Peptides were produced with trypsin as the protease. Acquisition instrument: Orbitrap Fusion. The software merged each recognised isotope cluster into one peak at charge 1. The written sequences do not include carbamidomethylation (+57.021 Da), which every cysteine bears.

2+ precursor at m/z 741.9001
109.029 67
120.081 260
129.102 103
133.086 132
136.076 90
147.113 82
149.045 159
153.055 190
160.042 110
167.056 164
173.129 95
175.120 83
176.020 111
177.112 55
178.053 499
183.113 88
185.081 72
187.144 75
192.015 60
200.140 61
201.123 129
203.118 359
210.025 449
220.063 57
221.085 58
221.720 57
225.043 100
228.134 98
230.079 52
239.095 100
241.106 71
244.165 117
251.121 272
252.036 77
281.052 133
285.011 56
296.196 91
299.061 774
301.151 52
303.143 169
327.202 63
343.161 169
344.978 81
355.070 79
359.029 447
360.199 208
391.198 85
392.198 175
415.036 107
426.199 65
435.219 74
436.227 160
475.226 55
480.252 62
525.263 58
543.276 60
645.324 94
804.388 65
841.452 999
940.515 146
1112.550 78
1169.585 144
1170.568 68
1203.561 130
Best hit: VTLGGDVPVGIDGQR, very strong, 99%
Mods: none; Mass error: +1.2 ppm; Bond coverage: 9 of 14; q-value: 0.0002; Residues the ladder does not order: V1-T2, G5-D6, P8-V9, G10-I11, G13-Q14
Fragment assignments: a2 = 173.129, y1 = 175.120, b2-H2O = 183.113, b2 = 201.123, int LGG = 228.134, b3-H2O = 296.196, int LGGD = 343.161, y3 = 360.199, y4 = 475.226, b6-H2O = 525.263, b6 = 543.276, y6 = 645.324, y8 = 841.452, y9 = 940.515, y11 = 1112.550, y12 = 1169.585